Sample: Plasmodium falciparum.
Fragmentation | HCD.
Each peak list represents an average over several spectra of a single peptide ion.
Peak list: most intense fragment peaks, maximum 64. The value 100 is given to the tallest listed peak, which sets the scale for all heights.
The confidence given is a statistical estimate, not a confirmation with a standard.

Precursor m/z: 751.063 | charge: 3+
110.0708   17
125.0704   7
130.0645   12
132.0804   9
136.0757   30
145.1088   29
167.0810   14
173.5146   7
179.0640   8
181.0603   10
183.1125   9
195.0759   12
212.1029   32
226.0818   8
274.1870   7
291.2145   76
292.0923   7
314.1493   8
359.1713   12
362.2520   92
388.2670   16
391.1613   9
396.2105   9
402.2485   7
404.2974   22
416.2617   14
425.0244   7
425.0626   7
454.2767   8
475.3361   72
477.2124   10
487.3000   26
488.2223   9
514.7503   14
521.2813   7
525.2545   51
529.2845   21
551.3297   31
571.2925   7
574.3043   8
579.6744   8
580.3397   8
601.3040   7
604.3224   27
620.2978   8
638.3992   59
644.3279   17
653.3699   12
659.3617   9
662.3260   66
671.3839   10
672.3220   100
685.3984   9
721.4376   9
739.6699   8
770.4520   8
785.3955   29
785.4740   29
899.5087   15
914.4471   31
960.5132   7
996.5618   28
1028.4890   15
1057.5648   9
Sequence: (+144.10)-HNEFLENLNPNFYLAK(+144.10), probability 0.99
Elemental formula: C99[13C]6H155N25[15N]2O28 | Monoisotopic mass: 2250.1677 Da | Explained intensity: 58% | Residues the ladder does not order: H1-N2, L5-E6
Peak identities: 110.0708: Imm-H | 136.0757: Imm-Y | 145.1088: whole tag | 212.1029: int(NP) | 274.1870: y1-NH3 | 291.2145: y1 | 359.1713: int(PNF) | 362.2520: y2 | 391.1613: int(NEF) | 396.2105: b2 | 475.3361: y3 | 514.7503: b7++ | 525.2545: b3 | 571.2925: b8++ | 638.3992: y4 | 644.3279: a4 | 672.3220: b4 | 785.4740: y5 | 899.5087: y6 | 914.4471: b6 | 996.5618: y7 | 1028.4890: b7